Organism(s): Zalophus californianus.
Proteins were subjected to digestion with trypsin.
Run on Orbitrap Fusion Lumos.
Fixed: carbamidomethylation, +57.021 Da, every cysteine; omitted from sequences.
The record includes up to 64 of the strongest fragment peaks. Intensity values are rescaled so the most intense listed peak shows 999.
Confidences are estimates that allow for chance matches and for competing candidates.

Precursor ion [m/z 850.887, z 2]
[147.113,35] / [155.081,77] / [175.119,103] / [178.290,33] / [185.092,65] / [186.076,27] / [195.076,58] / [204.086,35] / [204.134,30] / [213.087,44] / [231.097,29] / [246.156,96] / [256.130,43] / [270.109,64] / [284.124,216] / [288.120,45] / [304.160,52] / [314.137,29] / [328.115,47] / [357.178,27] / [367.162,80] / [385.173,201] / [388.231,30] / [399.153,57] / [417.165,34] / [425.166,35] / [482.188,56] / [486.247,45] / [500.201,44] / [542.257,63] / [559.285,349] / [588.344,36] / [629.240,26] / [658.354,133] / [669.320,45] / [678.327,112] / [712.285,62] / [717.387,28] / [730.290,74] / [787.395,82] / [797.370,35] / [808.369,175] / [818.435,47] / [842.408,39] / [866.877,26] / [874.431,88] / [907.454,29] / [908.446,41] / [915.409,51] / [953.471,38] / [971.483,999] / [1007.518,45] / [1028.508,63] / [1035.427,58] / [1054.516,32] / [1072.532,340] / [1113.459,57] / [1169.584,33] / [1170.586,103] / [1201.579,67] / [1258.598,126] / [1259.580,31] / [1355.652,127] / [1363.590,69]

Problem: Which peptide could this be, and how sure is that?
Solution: ETDPGETPSEVPSEAR, very strong, 99%

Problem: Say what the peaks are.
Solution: 175.12 -> y1, 246.16 -> y2, 559.29 -> y5, 658.35 -> y6, 787.40 -> y7, 874.43 -> y8, 971.48 -> y9, 486.25 -> y9^2, 1072.53 -> y10, 1201.58 -> y11, 1258.60 -> y12, 1355.65 -> y13, 678.33 -> y13^2, 231.10 -> b2, 500.20 -> b5, 629.24 -> b6, 730.29 -> b7, 542.26 -> y5-NH3, 953.47 -> y9-H2O, 1054.52 -> y10-H2O, 669.32 -> y13-H2O^2, 213.09 -> b2-H2O, 328.12 -> b3-H2O, 425.17 -> b4-H2O, 482.19 -> b5-H2O, 712.29 -> b7-H2O, 155.08 -> int(PG), 185.09 -> int(PS), 270.11 -> int(DPG), 284.12 -> int(PGE), 288.12 -> int(GET), 314.14 -> int(TDP), 385.17 -> int(PGET), 399.15 -> int(DPGE)

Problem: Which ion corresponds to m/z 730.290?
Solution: m/z: 730.290 | Ion: b7 | Description: the first 7 residues (ETDPGET), charge 1+